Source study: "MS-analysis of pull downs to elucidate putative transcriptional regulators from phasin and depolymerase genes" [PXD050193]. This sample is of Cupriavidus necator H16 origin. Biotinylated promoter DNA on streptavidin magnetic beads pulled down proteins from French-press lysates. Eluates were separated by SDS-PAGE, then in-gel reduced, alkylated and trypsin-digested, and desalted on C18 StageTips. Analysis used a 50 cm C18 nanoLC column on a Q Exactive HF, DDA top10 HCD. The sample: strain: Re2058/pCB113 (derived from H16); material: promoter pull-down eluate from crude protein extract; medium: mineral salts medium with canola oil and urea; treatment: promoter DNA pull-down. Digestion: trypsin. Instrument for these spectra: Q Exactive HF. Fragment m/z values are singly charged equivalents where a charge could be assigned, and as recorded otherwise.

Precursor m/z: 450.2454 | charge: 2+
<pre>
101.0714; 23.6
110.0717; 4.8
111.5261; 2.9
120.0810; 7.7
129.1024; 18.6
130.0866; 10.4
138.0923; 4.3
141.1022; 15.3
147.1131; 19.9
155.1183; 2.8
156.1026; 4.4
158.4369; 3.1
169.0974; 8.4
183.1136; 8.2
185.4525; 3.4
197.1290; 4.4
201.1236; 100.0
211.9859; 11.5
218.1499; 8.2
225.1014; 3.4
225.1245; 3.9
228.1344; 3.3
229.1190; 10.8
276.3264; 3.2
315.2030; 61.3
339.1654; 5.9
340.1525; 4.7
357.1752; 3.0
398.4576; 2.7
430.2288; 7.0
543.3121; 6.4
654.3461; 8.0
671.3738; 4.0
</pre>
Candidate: DLQLDPAK (prob. 99%)
Modified residues: none
Monoisotopic mass: 898.4760 Da
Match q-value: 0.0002
Fragment annotation:
- 101.0714: Imm-Q
- 129.1024: y1-H2O
- 130.0866: y1-NH3
- 141.1022: internal PA-CO
- 147.1131: y1
- 169.0974: internal PA
- 201.1236: a2
- 218.1499: y2
- 229.1190: b2
- 315.2030: y3
- 339.1654: b3-H2O
- 340.1525: b3-NH3
- 357.1752: b3
- 430.2288: y4
- 543.3121: y5
- 654.3461: y6-NH3
- 671.3738: y6